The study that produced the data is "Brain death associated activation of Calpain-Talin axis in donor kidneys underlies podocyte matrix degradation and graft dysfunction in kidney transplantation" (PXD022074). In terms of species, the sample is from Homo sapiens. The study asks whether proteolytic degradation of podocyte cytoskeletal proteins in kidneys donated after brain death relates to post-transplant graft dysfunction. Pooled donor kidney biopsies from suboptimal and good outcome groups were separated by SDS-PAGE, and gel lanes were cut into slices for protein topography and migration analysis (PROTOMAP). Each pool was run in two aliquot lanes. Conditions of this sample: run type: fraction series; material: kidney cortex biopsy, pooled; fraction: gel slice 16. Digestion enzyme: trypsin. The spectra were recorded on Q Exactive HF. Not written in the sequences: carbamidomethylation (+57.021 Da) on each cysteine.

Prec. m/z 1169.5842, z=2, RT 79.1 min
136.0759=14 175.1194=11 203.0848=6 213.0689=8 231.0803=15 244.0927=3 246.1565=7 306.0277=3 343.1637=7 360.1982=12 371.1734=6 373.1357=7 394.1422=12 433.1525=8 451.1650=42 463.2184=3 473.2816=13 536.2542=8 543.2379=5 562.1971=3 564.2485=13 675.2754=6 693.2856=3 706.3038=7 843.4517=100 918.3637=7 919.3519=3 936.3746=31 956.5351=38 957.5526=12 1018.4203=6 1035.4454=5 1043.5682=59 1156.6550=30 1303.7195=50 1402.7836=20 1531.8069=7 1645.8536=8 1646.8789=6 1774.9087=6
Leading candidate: [Delta:H(2)C(2)]-GM[Oxidation]YGIENEVFLSLPCILNAR (leaning, 80%); alternatively another sequence or form (doubtful, 20%)
Assignments: 136.08 is imm Y, 175.12 is y1, 203.08 is a2, 213.07 is b2-H2O, 231.08 is b2, 244.09 is internal-EN, 246.16 is y2, 343.16 is internal-NEV, 360.20 is y3, 371.17 is internal-LPC, 373.14 is internal-ENE, 394.14 is b3, 433.15 is b4-H2O, 451.17 is b4, 463.22 is internal-YGIE, 473.28 is y4, 536.25 is a5, 564.25 is b5, 675.28 is b6-H2O, 693.29 is b6, 843.45 is y7, 918.36 is b8-H2O, 919.35 is b8-NH3, 936.37 is b8, 956.54 is y8, 1018.42 is b9-NH3, 1035.45 is b9, 1043.57 is y9, 1156.66 is y10, 1303.72 is y11, 1402.78 is y12, 1645.85 is y14, 1774.91 is y15